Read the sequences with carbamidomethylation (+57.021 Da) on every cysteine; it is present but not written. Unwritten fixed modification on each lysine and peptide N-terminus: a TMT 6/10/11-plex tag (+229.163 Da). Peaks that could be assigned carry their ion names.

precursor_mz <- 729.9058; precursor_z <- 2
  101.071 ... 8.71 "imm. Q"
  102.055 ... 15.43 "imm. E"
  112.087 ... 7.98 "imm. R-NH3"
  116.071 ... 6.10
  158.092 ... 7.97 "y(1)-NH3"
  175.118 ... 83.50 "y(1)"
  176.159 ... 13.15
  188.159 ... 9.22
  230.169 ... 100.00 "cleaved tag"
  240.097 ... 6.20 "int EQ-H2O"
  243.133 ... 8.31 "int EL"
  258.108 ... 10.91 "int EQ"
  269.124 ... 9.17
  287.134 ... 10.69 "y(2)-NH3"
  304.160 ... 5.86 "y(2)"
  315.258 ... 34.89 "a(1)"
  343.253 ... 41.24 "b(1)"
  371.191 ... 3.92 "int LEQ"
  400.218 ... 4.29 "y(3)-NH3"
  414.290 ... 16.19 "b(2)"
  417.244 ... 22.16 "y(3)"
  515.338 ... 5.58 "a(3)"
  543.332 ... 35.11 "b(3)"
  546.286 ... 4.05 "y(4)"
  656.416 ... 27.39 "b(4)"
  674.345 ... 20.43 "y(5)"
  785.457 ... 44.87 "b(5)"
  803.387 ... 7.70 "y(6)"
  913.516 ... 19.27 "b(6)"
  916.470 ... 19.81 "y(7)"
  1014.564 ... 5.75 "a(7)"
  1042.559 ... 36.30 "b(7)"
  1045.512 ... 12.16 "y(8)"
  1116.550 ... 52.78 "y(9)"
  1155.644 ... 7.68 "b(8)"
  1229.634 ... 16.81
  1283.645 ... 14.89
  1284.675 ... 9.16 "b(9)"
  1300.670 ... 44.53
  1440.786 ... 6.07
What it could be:
1. IAELEQEIER (confident)
Modified residues: only the fixed ones | Theoretical neutral mass: 1457.7929 Da | Mass error: +2.9 ppm | Share of listed intensity explained: 85% | Bond coverage: 9 of 9 | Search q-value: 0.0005

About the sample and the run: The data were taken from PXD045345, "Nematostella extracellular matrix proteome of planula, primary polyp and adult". Species: Nematostella vectensis. Sample conditions: material: decellularized mesoglea (extracellular matrix). The enzyme used for digestion was trypsin. For these measurements the instrument was Q Exactive.